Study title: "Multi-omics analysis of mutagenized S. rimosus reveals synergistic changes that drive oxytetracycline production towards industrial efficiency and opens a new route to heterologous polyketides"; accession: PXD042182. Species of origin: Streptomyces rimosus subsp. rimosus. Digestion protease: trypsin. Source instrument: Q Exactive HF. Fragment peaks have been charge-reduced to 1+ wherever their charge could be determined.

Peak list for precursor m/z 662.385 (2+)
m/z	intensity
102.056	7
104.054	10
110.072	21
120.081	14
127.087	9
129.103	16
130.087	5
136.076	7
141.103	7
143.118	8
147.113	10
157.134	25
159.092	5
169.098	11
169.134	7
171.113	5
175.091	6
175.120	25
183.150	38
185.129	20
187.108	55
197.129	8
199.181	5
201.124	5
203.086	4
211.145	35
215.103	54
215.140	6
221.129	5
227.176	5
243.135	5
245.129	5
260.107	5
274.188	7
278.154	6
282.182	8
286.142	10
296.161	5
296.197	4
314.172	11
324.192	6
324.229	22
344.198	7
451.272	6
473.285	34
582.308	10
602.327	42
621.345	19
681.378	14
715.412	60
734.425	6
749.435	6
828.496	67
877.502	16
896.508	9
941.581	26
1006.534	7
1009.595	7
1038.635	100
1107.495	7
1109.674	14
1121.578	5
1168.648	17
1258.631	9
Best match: DVAPLLLEGLQR
Confidence: confident, 99%
Mods: none
Molecular formula: C59H102N16O18
Source protein: Glutamine--fructose-6-phosphate aminotransferase [isomerizing] (glmS4, A0ABY3Z5U5)
Precursor neutral mass: 1322.755 Da
Residues whose order the peaks leave open: D1-V2, G9-Q11
Fragment assignments:
1038.635 y9
828.496 y7
715.412 y6
187.108 a2
215.103 b2
602.327 y5
183.150 internal PL-CO
211.145 internal PL
473.285 y4
941.581 y8
175.120 y1
324.229 internal PLL
1109.674 y10
169.098 internal AP
286.142 b3
282.182 internal APL
143.118 internal VA-CO
102.056 imm(E)
141.103 internal AP-CO
215.140 internal LE-CO
243.135 internal LE
227.176 internal LL
199.181 internal LL-CO
171.113 internal VA